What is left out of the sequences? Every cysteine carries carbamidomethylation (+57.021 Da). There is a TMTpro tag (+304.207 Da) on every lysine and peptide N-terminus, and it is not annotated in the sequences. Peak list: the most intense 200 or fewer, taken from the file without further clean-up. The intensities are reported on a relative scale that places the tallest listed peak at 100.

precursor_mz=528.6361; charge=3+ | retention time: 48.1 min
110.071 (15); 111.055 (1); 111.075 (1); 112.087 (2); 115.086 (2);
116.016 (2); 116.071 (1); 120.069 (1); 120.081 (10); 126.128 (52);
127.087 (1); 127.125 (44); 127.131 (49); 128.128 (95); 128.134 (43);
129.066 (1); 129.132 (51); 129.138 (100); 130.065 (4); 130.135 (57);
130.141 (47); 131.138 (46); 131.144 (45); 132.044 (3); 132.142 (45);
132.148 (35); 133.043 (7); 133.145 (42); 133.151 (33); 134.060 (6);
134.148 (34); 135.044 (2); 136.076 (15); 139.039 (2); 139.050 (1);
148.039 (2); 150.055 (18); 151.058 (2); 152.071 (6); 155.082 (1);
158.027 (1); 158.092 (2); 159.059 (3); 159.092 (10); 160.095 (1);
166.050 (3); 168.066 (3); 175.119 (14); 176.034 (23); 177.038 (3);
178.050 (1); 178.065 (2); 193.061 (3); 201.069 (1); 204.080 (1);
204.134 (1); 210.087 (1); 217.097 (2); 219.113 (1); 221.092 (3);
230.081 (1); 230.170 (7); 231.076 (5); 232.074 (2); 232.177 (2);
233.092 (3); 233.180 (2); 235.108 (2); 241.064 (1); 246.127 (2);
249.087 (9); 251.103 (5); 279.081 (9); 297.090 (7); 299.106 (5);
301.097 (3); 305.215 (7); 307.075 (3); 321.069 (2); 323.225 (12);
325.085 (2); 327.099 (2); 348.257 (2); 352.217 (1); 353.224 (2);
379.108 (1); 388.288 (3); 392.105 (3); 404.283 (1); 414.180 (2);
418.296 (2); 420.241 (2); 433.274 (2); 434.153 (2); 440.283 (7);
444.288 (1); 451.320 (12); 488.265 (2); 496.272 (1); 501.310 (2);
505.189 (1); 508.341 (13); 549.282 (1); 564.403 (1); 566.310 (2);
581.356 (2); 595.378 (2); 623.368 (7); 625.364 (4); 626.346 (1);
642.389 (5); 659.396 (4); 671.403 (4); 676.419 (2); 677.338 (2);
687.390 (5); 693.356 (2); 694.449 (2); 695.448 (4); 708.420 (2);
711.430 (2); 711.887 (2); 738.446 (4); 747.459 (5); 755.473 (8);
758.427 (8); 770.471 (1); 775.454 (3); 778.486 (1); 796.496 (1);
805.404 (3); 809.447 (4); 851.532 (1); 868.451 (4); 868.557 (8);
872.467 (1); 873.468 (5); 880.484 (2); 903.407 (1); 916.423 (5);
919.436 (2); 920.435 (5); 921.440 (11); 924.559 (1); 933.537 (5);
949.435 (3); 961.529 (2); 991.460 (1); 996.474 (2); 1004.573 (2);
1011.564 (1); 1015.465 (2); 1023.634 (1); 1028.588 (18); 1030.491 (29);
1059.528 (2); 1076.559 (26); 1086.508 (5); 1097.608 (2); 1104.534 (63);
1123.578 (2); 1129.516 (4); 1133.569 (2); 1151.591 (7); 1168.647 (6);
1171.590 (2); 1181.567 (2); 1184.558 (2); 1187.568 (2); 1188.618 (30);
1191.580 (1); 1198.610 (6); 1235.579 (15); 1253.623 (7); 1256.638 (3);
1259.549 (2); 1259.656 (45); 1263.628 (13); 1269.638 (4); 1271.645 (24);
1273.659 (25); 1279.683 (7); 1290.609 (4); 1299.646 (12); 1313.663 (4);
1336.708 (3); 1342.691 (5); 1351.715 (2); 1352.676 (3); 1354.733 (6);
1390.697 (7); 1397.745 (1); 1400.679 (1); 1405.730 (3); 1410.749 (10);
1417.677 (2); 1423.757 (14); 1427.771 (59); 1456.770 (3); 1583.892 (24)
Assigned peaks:
* 451.32 = y1
* 508.34 = y2
* 623.37 = y3
* 809.45 = y4
* 880.48 = y5
* 1123.58 = y7
* 775.45 = b4
* 961.53 = b5
* 1076.56 = b6
* 501.31 = b2-NH3
* 687.39 = b3-NH3
* 758.43 = b4-NH3
* 1059.53 = b6-NH3
* 676.42 = a3
* 747.46 = a4
* 933.54 = a5
* 1583.89 = precursor
* 112.09 = Imm-R-NH3
* 159.09 = Imm-W
* 305.22 = cleaved tag
* 126.13 = tag reporter
* 127.13 = tag reporter
* 127.13 = tag reporter
* 128.13 = tag reporter
* 128.13 = tag reporter
* 129.13 = tag reporter
* 129.14 = tag reporter
* 130.14 = tag reporter
* 130.14 = tag reporter
* 131.14 = tag reporter
* 131.14 = tag reporter
* 132.14 = tag reporter
* 132.15 = tag reporter
* 133.15 = tag reporter
* 133.15 = tag reporter
* 134.15 = tag reporter
* 160.10 = Imm-W+i
Interpretation: RGWAWDGK (prob. 90%)
Formula: C61[13C]14H112N16[15N]4O17
Matched intensity: 52%
Observed mass: 1582.886 Da
Order not shown by the fragments: G2-W3

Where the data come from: Taxonomy: Rattus norvegicus. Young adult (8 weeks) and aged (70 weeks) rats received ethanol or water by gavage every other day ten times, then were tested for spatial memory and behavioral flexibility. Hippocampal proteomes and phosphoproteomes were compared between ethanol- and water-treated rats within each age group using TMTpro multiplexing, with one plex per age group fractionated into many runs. Conditions of this sample: material: hippocampus; time: young adult (8 weeks old at start); tmt mix: ethanol gavage and water gavage rats; fraction: 15. The proteins underwent trypsin digestion. Note that the instrument was Q Exactive HF.